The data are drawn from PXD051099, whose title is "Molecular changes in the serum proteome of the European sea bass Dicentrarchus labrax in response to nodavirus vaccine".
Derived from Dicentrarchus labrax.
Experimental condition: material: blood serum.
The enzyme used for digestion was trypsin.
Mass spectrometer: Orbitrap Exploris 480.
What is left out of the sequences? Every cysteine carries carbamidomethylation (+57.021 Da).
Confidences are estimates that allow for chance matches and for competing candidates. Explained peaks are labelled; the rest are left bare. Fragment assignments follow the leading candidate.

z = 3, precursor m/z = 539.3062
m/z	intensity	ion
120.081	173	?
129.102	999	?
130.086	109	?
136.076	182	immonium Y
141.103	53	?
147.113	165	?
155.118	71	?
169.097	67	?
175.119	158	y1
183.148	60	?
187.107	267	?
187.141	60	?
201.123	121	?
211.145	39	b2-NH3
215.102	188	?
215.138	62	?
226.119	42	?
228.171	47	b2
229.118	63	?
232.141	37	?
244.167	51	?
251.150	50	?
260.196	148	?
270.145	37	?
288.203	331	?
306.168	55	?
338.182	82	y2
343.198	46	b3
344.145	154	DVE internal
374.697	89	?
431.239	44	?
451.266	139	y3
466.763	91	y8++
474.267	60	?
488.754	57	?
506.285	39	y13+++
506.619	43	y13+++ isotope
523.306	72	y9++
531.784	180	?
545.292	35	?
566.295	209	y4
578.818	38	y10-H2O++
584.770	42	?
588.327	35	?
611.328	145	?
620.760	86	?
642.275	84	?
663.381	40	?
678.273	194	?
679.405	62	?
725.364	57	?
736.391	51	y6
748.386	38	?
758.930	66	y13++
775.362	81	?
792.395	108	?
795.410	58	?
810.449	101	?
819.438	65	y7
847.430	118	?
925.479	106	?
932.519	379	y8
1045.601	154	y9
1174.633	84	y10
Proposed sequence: VKDVEILT(-h2o)GLDLYR
Confidence in the match: 0.90
PTMs: dehydration on T8 | Formula: C74H122N18O22 | Calculated mass: 1614.8981 Da | Precursor mass error: -0.8 ppm | Bonds covered: 12 of 13